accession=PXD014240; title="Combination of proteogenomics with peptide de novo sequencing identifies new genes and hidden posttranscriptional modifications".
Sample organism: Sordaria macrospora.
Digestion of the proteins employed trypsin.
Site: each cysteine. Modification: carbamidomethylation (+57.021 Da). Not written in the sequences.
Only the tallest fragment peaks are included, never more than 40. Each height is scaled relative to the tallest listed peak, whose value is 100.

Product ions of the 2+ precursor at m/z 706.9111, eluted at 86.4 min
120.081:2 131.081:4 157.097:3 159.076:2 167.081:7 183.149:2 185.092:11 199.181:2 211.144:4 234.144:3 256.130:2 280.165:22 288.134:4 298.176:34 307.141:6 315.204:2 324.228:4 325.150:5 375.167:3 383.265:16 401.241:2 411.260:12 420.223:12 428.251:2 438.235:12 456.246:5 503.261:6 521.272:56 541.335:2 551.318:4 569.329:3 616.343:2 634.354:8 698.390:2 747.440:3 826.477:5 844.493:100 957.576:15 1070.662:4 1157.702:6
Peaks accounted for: y2 +SK (234.144), y4 +PW[Trp->Kynurenin] (521.272), y5 +L (634.354), y6 +L (747.440), y7 +P (844.493), y8 +I (957.576), y9 +L (1070.662), y10 +S (1157.702), b2 +SA (159.076), b3 +P (256.130), b5 +SL (456.246), b6 +I (569.329), y4-H2O (503.261), y5-H2O (616.343), y7-H2O (826.477), b4-H2O (325.150), b5-H2O (438.235), b6-H2O (551.318), a2 (131.081), a5 (428.251), a6 (541.335), internal-PS-CO (157.097), internal-PS-H2O (167.081), internal-IP-CO (183.149), internal-PS (185.092), internal-IP (211.144), internal-PSL-H2O (280.165), internal-PW[Trp->Kynurenin] (288.134), internal-PSL (298.176), internal-LIP (324.228), internal-PW[Trp->Kynurenin]S (375.167), internal-PSLI (411.260), internal-PLLPW[Trp->Kynurenin]S (698.390)
Plausible peptides: {"SAPSLIPLLPW[Trp->Kynurenin]SK": "75%"}
Measured neutral mass: 1411.808 Da